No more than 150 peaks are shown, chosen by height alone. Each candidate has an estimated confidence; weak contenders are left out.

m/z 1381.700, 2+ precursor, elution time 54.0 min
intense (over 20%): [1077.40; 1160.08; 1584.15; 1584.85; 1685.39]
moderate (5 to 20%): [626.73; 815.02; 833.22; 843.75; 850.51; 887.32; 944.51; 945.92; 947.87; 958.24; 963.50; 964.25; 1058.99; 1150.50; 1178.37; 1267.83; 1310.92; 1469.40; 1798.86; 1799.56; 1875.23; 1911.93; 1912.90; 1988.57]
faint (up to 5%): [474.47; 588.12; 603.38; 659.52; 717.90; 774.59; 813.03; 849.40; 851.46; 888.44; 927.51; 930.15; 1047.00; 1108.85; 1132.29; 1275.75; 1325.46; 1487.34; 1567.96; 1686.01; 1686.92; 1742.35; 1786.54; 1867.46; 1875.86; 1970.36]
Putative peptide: IDTSETGFLITPEDLTAALDANPETK - secure, 99%
Modified residues: none | Monoisotopic mass: 2761.3546 Da | Explained intensity: 54% | Bond coverage: 9 of 25 | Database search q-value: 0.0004 | Neutral mass: 2761.385 Da | Order taken from the database: I1-D2, T3-T6, G7-F8, P12-A17, L19-A21, N22-K26
Assignments:
588.12	y5
833.22	b8-H2O
887.32	y8
888.44	y8 13C
958.24	y9
964.25	b9
1058.99	y20++
1077.40	b10
1150.50	a11
1178.37	b11
1267.83	y24++
1469.40	y14-H2O
1584.85	y15
1685.39	y16
1786.54	b17-H2O
1798.86	y17
1875.86	b18
1911.93	y18
1912.90	y18 13C

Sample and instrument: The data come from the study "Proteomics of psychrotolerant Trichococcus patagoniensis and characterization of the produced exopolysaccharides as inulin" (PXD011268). Species of origin: Trichococcus patagoniensis. Conditions of this sample: strain: DSM 18806T; material: cells; treatment: growth at 0 °C; extract: French press lysate, in-gel tryptic digest; fraction: gel slice c. Protease for the digest: trypsin. Fragmentation: CID; instrument: LTQ Orbitrap. Low-resolution MS/MS; allow 0.5 m/z on fragment masses.